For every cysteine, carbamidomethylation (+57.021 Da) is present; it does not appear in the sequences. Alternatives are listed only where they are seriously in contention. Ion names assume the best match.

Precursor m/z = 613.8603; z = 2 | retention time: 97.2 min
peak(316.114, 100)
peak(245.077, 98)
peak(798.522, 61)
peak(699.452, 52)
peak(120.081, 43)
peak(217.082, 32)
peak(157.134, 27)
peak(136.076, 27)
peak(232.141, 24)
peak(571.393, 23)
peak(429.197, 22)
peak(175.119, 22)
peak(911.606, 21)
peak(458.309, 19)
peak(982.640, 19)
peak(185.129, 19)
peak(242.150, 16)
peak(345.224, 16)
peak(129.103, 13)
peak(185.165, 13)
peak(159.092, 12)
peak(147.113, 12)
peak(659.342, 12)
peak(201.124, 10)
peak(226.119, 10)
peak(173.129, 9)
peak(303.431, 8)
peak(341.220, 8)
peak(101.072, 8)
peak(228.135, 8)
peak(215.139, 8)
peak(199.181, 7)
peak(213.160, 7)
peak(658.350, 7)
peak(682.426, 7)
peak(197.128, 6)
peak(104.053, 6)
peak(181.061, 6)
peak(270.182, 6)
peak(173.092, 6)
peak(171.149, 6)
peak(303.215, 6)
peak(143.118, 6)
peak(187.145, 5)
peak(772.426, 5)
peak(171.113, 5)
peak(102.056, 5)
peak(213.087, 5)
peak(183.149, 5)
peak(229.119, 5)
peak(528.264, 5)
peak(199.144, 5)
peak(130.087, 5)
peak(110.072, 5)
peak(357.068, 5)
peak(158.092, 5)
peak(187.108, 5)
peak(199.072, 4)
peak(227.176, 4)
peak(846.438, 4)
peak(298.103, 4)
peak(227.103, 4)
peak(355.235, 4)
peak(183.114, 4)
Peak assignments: 101.072: immonium Q, 102.056: immonium E, 143.118: internal-LG-CO, 157.134: internal-AL-CO, 158.092: y1-NH3, 171.113: internal-LG, 175.119: y1, 185.129: internal-AL, 185.165: internal-LV-CO, 199.181: internal-LL-CO, 213.160: internal-LV, 217.082: a2, 227.176: internal-LL, 228.135: internal-VQ, 232.141: y2, 242.150: internal-QL, 245.077: b2, 298.103: b3-H2O, 316.114: b3, 341.220: internal-LVQ, 345.224: y3, 355.235: internal-QLL, 429.197: b4, 458.309: y4, 528.264: b5, 571.393: y5, 682.426: y6-NH3, 699.452: y6, 798.522: y7, 911.606: y8, 982.640: y9
Top candidate: DEALVQLLLGR
Confidence: confident, 99%
Alternative assignments: none
PTMs: none
Calculated mass: 1225.7030 Da
Precursor mass error: +2.5 ppm
Explained intensity: 70%
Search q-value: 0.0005
Species: Mus musculus
Order not fixed by the main ion series: D1-E2

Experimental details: Species listed for the study: Homo sapiens and Mus musculus. Protease: trypsin. Frag. method: HCD.